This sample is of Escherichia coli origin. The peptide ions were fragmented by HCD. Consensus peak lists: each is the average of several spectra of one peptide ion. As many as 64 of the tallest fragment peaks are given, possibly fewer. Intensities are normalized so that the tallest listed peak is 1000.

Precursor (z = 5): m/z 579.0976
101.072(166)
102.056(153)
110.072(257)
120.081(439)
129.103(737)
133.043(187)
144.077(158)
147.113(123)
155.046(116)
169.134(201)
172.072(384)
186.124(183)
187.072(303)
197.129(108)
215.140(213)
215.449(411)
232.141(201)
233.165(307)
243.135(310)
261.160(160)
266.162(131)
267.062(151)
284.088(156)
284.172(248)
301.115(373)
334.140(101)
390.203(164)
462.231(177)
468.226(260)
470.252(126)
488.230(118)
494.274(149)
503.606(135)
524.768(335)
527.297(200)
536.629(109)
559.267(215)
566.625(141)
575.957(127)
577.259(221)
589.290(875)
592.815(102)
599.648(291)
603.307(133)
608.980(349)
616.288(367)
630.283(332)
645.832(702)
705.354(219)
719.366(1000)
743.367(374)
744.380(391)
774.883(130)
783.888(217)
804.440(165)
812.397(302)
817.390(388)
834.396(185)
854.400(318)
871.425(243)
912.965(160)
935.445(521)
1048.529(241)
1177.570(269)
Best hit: RMEAAGKPTNKPNLVC(+57.02)GPVQIC(+57.02)WHK (0.99)
PTMs: carbamidomethylation on C16 and carbamidomethylation on C22
Formula: C125H203N39O34S3
Cleavages seen: 14 of 24
Order not shown by the fragments: R1-A4, P8-K11, P12-L14, C16-G17, P18-V19
Peak assignments: Q immonium 101.072, E immonium 102.056, H immonium 110.072, y1-H2O 129.103, C(cam) immonium 133.043, y1 147.113, y2-H2O 266.162, y2 284.172, y3 470.252, b4 488.230, b14 3+ 503.606, b15 3+ 536.629, b5 559.267, b11 2+ 592.815, b17 3+ 608.980, b6 616.288, y4 630.283, y5 743.367, b7 744.380, b15 2+ 804.440, y6 871.425, b17 2+ 912.965